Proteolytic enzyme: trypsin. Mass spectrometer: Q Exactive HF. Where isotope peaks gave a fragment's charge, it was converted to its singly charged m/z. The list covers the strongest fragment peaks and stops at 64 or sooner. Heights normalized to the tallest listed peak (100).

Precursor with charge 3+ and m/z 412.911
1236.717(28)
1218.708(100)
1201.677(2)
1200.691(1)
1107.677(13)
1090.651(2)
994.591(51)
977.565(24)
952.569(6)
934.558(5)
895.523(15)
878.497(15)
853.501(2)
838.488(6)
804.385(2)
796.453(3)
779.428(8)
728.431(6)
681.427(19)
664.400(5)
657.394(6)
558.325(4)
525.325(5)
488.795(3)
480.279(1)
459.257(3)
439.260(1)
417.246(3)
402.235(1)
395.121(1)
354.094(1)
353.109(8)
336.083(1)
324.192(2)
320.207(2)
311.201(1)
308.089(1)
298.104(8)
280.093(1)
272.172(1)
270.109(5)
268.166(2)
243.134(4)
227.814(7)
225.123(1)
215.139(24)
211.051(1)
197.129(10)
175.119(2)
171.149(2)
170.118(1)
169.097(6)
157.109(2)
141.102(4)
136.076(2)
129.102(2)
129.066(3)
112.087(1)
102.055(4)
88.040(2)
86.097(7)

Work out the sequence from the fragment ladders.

The precursor at m/z 412.911 with charge 3+ has a neutral mass of 1235.711 Da.

y fragments, read from the C-terminus, starting with one water and one proton (19.018):
y1 175.119: +156.101 = R
y2 272.172: +97.053 = P
y4 525.325: +253.153 = a gap that fits P + R (order open)
y5 681.427: +156.102 = R
y6 796.453: +115.026 = D
y7 895.523: +99.070 = V
y8 994.591: +99.068 = V
y9 1107.677: +113.086 = L/I
Mass difference, last y ion to MH+: 129.04 = E

That gives ELVVDR<gap 253.153>PR; these steps do not settle the rest. Any L could be I.

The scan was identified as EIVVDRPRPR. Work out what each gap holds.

The gap of 253.153 is PR, calculated 253.154.
Its calculated mass is 1235.710 Da, and the precursor gives 1235.711.

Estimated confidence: secure
Ions assigned: 175.119: y1 | 272.172: y2 | 525.325: y4 | 681.427: y5 | 796.453: y6 | 895.523: y7 | 994.591: y8 | 1107.677: y9 | 243.134: b2 | 157.109: y1-H2O | 664.400: y5-NH3 | 779.428: y6-NH3 | 878.497: y7-NH3 | 439.260: y7-H2O²⁺ | 977.565: y8-NH3 | 488.795: y8-H2O²⁺ | 1090.651: y9-NH3 | 225.123: b2-H2O | 324.192: b3-H2O | 102.055: a1 | 215.139: a2 | 1236.717: parent | 86.097: imm(L/I) | 88.040: imm(D) | 112.087: imm(R-NH3)